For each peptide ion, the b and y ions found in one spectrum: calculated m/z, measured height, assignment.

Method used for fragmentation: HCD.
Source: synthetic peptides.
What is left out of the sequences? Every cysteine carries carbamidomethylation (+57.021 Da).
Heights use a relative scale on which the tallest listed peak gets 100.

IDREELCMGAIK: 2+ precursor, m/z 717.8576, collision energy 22
147.1128 54 y1
260.1969 26 y2
331.2340 7 y3
385.2194 6 b3
388.2554 10 y4
552.7443 16 b9++
588.2628 40 b10++
603.8021 100 y10++
643.3046 12 b5
679.3266 12 y6
756.3887 8 b6
792.4106 10 y7
916.4193 7 b7
1104.4812 7 b9
1175.5183 53 b10
1288.6024 45 b11

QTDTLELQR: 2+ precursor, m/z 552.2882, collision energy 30
175.1190 21 y1
230.1135 9 b2
303.1775 21 y2
329.6978 1 y5++
345.1405 2 b3
380.2216 1 y6++
416.2616 51 y3
446.1881 1 b4
545.3042 100 y4
658.3882 54 y5
759.4359 34 y6
874.4629 62 y7
975.5106 15 y8

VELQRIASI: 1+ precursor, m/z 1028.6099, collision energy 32
229.1183 28 b2
342.2024 27 b3
470.2609 16 b4
626.3621 57 b5
687.4148 25 y6
739.4461 18 b6
800.4988 100 y7
897.5153 22 b8

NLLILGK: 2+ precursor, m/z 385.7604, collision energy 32
147.1128 29 y1
204.1343 86 y2
228.1343 18 b2
317.2183 100 y3
341.2183 10 b3
430.3024 51 y4
543.3865 46 y5
656.4705 9 y6

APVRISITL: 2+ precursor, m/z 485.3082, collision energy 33
132.1019 51 y1
169.0972 6 b2
233.1496 76 y2
268.1656 3 b3
312.6950 13 b6++
346.2336 5 y3
369.2371 2 b7++
419.7609 7 b8++
424.2667 11 b4
449.7896 3 y8++
537.3508 6 b5
624.3828 56 b6
702.4509 8 y6
737.4669 100 b7
801.5193 18 y7
838.5145 37 b8
898.5720 9 y8

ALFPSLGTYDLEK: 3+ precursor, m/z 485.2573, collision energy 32
147.1128 49 y1
185.1284 100 b2
276.1554 16 y2
332.1969 12 b3
389.2395 34 y3
504.2664 39 y4
561.7875 5 y10++
667.3297 13 y5
825.3989 11 y7
938.4829 6 y8

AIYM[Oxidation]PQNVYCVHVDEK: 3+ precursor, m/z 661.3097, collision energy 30
147.1128 6 y1
185.1284 16 b2
276.1554 18 y2
314.1585 1 y5++
348.1918 29 b3
391.1823 9 y3
490.2508 7 y4
495.2272 10 b4
525.2397 3 y8++
627.3097 14 y5
631.7953 1 y10++
695.8246 5 y11++
726.3781 6 y6
744.3510 100 y12++
817.8687 8 y13++
834.3815 1 b7
886.4088 12 y7
899.4004 5 y14++
933.4499 1 b8
1049.4720 24 y8
1148.5405 6 y9
1262.5834 12 y10
1487.6947 7 y12

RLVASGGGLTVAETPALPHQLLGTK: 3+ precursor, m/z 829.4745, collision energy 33
147.1128 24 y1
418.2660 13 y4
447.2638 27 y8++
456.7667 50 b10++
541.8195 14 b12++
587.8508 38 y11++
641.3729 9 b7
656.8646 11 b14++
659.4086 10 y6
698.3944 25 b8
811.4785 26 b9
893.5203 100 y8
912.5261 49 b10
1011.5945 22 b11
1059.5813 10 y22++
1077.6415 11 y10
1082.6317 19 b12
1174.6942 73 y11
1211.6743 25 b13
1275.7419 19 y12
1312.7219 18 b14